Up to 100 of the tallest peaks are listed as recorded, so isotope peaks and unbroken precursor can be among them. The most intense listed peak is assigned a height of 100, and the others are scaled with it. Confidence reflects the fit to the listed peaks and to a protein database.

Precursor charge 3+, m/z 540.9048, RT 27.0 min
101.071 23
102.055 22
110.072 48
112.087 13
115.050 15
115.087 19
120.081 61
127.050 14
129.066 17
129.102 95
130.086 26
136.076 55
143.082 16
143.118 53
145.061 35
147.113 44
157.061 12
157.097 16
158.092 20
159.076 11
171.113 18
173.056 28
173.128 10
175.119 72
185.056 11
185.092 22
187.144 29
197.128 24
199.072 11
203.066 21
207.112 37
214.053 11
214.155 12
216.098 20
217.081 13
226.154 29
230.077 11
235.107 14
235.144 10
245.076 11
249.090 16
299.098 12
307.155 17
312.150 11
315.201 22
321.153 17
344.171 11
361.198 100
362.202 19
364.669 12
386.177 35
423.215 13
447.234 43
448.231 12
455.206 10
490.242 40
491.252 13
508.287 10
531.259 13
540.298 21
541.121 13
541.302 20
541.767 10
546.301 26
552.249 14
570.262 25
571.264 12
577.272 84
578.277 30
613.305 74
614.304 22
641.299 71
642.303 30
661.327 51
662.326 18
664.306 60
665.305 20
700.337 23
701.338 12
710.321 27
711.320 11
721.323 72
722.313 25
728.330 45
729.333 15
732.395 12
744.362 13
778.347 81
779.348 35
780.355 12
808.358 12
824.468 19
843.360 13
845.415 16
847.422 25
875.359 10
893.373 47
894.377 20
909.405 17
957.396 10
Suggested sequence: GGDRPSASN[Deamidated]GGSSEWR
Chance of being right: 99%
Modified residues: deamidation on N9
Chemical formula: C64H97N23O27
Monoisotopic mass: 1619.6924 Da
Matched intensity: 48%
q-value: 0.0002
From protein: Eukaryotic translation initiation factor 3 subunit A (eIF3a, Q9VN25)
Protein positions: 897-912
Explained peaks:
y1 175.12
y2 361.20
y3 490.24
y4 577.27
y5 664.31
y6 721.32
y7 778.35
y8 893.37
b2 115.05
b3 230.08
b4 386.18
b6 570.26
b7 641.30
b7++ 321.15
b8 728.33
b8++ 364.67
b9 843.36
b11 957.40
y1-NH3 158.09
y2-NH3 344.17
y8-H2O 875.36
b6-H2O 552.25
b7-H2O++ 312.15
b8-H2O 710.32
a7 613.31
a8 700.34
E immonium 102.06
R-NH3 immonium 112.09
y2 isotope 362.20
b6 isotope 571.26
y4 isotope 578.28
a7 isotope 614.30
b7 isotope 642.30
y5 isotope 665.31
a8 isotope 701.34
b8-H2O isotope 711.32
b8 isotope 729.33
y7 isotope 779.35
y7 2nd isotope 780.36
y8 isotope 894.38

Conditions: Organism of origin: Drosophila melanogaster. Digestion protease: trypsin. Precursors were fragmented using HCD; instrument: Q Exactive.